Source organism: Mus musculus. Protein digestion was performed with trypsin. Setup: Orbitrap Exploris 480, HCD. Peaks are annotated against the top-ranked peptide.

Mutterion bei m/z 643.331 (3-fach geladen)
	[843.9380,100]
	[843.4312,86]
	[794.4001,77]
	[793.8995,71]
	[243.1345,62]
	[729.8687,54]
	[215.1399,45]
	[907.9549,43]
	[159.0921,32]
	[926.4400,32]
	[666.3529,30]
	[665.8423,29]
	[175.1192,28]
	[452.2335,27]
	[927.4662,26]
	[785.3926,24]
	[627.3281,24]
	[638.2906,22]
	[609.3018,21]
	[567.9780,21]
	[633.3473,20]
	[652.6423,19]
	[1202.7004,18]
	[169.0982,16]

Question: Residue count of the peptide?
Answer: The peptide has 16 residues.

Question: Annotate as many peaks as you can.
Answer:
mz,ion
175.12,y1+ +R
452.23,y7++
609.30,y10++ +QAD
665.84,y11++ +L
729.87,y12++ +Q
793.90,y13++ +Q
843.43,y14++ +V
907.95,y15++ +E
243.13,b2+ +LE
785.39,y13-NH3++
215.14,a2+
794.40,y13++ M+1
843.94,y14++ M+1

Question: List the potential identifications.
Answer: LEVQQLQADRDSLQER (confidence 0.99)

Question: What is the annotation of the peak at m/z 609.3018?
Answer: You are looking at y10++ at m/z 609.3018, which corresponds to the last 10 residues (QADRDSLQER), charge 2+.

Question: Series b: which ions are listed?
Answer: b2.

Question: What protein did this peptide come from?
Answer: Nestin (Nes, Q6P5H2), residues 224 to 239.

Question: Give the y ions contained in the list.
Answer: y1, y7, y10, y11, y12, y13, y14 and y15.